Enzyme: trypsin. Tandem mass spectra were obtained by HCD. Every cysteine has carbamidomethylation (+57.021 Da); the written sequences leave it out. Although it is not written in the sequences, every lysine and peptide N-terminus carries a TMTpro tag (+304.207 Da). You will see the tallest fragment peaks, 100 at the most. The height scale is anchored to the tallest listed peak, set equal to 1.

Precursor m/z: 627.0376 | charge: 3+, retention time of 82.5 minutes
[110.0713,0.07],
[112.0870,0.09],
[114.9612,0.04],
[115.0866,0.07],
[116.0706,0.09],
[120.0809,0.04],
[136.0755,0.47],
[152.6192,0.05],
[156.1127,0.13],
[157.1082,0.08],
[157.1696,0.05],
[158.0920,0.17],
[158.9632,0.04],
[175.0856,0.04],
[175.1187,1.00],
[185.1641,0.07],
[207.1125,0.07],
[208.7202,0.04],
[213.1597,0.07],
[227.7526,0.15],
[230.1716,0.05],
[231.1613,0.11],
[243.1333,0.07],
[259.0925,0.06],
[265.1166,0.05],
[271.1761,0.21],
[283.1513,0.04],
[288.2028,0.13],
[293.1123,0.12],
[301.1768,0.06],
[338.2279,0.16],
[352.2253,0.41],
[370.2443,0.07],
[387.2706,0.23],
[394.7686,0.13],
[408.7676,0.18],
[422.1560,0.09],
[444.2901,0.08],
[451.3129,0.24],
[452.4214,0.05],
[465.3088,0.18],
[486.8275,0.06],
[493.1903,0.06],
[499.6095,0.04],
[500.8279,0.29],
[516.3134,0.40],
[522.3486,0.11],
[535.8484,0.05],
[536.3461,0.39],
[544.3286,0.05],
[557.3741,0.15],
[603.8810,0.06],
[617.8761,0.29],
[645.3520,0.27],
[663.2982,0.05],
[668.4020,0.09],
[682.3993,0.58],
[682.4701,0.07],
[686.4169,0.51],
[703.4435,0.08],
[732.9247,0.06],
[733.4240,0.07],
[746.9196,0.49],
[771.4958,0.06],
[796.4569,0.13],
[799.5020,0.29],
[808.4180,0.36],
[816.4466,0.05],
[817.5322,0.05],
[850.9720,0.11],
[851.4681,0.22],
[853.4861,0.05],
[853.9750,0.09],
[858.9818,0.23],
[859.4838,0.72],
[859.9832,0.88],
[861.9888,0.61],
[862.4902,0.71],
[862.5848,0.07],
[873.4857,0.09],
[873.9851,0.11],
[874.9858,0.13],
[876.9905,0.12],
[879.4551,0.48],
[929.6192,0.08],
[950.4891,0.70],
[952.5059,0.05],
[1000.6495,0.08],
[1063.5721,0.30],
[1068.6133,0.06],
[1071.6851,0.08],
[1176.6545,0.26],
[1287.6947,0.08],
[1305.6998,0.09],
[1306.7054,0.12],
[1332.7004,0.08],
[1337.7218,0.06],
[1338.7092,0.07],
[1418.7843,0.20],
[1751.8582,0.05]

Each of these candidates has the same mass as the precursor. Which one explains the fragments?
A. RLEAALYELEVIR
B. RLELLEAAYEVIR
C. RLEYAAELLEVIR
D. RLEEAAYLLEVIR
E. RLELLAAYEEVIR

Option E. Ion types: b and y; matched: 13 for A, 18 for B, 13 for C, 13 for D and 26 for E.

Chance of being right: 99%
Peak assignments:
  175.1187 y1 +R
  288.2028 y2 +I
  387.2706 y3 +V
  516.3134 y4 +E
  645.3520 y5 +E
  808.4180 y6 +Y
  879.4551 y7 +A
  950.4891 y8 +A
  1063.5721 y9 +L
  1176.6545 y10 +L
  1305.6998 y11 +E
  1418.7843 y12 +L
  231.1613 b1++ +R
  703.4435 b3 +LE
  352.2253 b3++
  408.7676 b4++ +L
  929.6192 b5 +L
  465.3088 b5++
  1000.6495 b6 +A
  500.8279 b6++
  1071.6851 b7 +A
  536.3461 b7++
  617.8761 b8++ +Y
  682.3993 b9++ +E
  746.9196 b10++ +E
  796.4569 b11++ +V
  157.1082 y1-H2O
  158.0920 y1-NH3
  271.1761 y2-NH3
  370.2443 y3-NH3
  1287.6947 y11-H2O
  557.3741 b2-NH3
  686.4169 b3-NH3
  799.5020 b4-NH3
  185.1641 internal-VI-CO
  213.1597 internal-VI
  243.1333 internal-LE
  259.0925 internal-EE
  265.1166 internal-YE-CO
  293.1123 internal-YE
  422.1560 internal-YEE
  493.1903 internal-AYEE
  112.0870 immonium R-NH3
  136.0755 immonium Y
  1306.7054 y11 isotope